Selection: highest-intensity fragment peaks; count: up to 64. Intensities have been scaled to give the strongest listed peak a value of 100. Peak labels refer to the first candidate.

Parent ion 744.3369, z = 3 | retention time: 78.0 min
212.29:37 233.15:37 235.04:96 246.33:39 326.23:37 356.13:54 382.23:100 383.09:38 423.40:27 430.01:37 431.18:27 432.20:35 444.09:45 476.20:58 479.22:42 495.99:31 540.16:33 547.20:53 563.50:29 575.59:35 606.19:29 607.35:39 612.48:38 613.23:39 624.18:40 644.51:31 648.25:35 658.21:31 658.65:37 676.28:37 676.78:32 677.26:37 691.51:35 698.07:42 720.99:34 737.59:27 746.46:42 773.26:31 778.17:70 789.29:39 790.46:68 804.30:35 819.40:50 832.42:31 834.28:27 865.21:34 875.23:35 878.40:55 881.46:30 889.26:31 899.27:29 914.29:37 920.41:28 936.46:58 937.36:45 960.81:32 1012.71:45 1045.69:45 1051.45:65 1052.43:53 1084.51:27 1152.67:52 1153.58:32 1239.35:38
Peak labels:
246.33 → y2
432.20 → y3
547.20 → y4
676.28 → y5
789.29 → y6
936.46 → y7
1051.45 → y8
1152.67 → y9
235.04 → b2
382.23 → b3
479.22 → b4
878.40 → b8
540.16 → b10²⁺
648.25 → b12²⁺
834.28 → b15-H2O²⁺ or b15-NH3²⁺
1052.43 → y8+i
1153.58 → y9+i
Call: M[+15.9949]SFPLDGNNSTDFIEDWVK (near certain)
PTMs: oxidation on M1 | Chemical formula: C99H143N23O34S | Theoretical neutral mass: 2229.9889 Da | Precursor mass error: +0.0 ppm | Explained intensity: 33% | Precursor neutral mass: 2229.989 Da

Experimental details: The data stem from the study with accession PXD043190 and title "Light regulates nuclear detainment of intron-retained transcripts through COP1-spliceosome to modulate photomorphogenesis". Sample from Arabidopsis thaliana. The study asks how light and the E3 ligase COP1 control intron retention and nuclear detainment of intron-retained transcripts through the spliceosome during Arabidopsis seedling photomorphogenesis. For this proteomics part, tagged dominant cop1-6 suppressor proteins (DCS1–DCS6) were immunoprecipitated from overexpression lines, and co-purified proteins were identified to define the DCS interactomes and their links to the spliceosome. Conditions of this sample: genotype: DCS6 overexpression (YFP tag); treatment: immunoprecipitation bait DCS6 (YFP tag). Digested with trypsin. Instrument used: Orbitrap Fusion. Fragmentation used: HCD. Fragment tolerance: 0.5 m/z.